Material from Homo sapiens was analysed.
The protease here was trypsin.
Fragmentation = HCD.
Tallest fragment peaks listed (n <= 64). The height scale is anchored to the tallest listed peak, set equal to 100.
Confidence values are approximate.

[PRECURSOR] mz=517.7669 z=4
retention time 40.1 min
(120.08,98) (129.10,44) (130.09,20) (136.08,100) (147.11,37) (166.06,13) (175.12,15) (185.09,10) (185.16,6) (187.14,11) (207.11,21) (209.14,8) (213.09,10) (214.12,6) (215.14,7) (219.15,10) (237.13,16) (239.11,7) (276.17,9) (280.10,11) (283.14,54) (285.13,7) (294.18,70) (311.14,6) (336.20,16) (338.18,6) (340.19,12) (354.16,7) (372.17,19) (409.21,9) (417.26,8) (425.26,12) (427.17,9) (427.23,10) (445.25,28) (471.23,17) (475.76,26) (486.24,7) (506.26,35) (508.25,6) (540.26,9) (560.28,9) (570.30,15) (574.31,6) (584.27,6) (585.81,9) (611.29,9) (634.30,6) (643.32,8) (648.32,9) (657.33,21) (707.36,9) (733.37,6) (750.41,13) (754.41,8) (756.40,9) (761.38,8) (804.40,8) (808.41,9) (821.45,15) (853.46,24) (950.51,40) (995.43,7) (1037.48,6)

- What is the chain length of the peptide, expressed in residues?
  It has 17 residues.

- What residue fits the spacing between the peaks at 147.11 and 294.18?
  Gap of 147.07 observed, consistent with residue mass 147.07 for phenylalanine (F).

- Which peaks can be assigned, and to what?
  147.11 -> y1 +K; 294.18 -> y2 +F; 409.21 -> y3 +D; 506.26 -> y4 +P; 643.32 -> y5 +H; 756.40 -> y6 +L; 853.46 -> y7 +P; 427.23 -> y7^2; 950.51 -> y8 +P; 475.76 -> y8^2; 311.14 -> b2 +FY; 129.10 -> y1-H2O; 130.09 -> y1-NH3; 276.17 -> y2-H2O; 585.81 -> y10-H2O^2; 283.14 -> a2; 185.09 -> int. PD-CO; 209.14 -> int. HV-CO; 213.09 -> int. PD; 237.13 -> int. HV; 239.11 -> int. HT; 285.13 -> int. FH; 336.20 -> int. HVV; 338.18 -> int. VHT; 354.16 -> int. SFH-H2O; 372.17 -> int. SFH; 445.25 -> int. PPLH; 471.23 -> int. SFHV; 560.28 -> int. PLHPD; 657.33 -> int. PPLHPD; 120.08 -> imm(F); 136.08 -> imm(Y)

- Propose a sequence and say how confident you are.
  - FYSFHVVHTPPLHPDFK (0.99)

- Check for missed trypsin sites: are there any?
  Count: 0.

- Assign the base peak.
  The ion imm(Y) accounts for m/z 136.08: the immonium ion of tyrosine.

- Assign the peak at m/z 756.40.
  m/z 756.40 is due to y6, that is, the last 6 residues (LHPDFK), charge 1+.

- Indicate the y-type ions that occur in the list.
  y1, y2, y3, y4, y5, y6, y7 and y8.